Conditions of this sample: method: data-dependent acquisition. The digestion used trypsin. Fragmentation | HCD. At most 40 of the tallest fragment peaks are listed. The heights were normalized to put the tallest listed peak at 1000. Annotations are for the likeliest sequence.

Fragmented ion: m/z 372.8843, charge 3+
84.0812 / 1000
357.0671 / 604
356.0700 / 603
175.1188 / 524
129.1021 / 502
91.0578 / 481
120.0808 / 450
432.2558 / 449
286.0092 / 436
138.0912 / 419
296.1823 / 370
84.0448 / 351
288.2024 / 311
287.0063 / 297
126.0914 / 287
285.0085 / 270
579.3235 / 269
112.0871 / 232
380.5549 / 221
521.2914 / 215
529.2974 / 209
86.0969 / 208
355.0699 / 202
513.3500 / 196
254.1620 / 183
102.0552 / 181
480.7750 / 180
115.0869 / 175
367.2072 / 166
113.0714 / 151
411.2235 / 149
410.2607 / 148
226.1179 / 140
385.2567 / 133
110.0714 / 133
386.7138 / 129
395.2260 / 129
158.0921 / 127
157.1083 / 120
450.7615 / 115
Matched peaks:
  175.1188 y(1)+ +R
  432.2558 y(3)+ +SK[Acetyl]
  579.3235 y(4)+ +F
  480.7750 y(7)++ +RPQ
  157.1083 b(2)++ +RR
  410.2607 b(3)+ +P
  386.7138 b(6)++ +QFS
  158.0921 y(1)-NH3+
  296.1823 b(2)-NH3+
  521.2914 b(4)-NH3+
  367.2072 parent-NH3+++
  84.0448 immonium Q-NH3
  112.0871 immonium R-NH3
  120.0808 immonium F
  126.0914 immonium K(ac)-NH3
Likeliest peptide: RRPQFSK[Acetyl]R - strong
Mods: acetylation on K7 | Chemical formula: C48H81N19O12 | Calculated mass: 1115.6312 Da | Mass error: -0.1 ppm | Share of listed intensity explained: 35% | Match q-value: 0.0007 | Neutral mass: 1115.631 Da | Residues the ladder does not order: none